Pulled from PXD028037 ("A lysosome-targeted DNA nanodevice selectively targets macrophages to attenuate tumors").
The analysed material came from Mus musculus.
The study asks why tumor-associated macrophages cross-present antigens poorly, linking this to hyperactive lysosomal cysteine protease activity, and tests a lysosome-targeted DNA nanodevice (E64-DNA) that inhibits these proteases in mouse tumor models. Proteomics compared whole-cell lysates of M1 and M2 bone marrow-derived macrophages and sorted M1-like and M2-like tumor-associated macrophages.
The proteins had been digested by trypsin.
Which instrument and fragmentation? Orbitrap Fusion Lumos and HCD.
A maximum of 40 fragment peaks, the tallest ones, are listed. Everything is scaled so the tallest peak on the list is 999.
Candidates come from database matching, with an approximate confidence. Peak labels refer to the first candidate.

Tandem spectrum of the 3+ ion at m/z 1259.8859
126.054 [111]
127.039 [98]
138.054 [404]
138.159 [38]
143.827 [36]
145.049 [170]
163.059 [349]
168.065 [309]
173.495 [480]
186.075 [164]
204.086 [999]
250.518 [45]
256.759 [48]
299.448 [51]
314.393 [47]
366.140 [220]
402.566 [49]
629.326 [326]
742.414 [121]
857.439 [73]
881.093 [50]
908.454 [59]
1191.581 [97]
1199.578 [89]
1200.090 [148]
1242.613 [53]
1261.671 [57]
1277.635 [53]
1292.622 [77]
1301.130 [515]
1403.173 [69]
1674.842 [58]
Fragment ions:
629.326 → y5
742.414 → y6
857.439 → y7
908.454 → b8
138.054 → HexNAc fragment oxonium
168.065 → HexNAc-2H2O oxonium
186.075 → HexNAc-H2O oxonium
204.086 → HexNAc oxonium
366.140 → HexHexNAc oxonium
1199.578 → Y0(2+)
1301.130 → Y1(2+)
Interpretation: YRAEFAVAN[+1378.4757]DTGFVDIPQQEK as its M+1 isotope
Posterior probability: 90%
Modifications: an N-glycan of composition HexNAc2Hex6 on N9
Intensity explained: 60%
Cleavages seen: 4 of 20
Protein: Procathepsin L (Ctsl, P06797)
Protein's organism: Mus musculus
Order not shown by the fragments: Y1-A8, N9-V14, P17-K21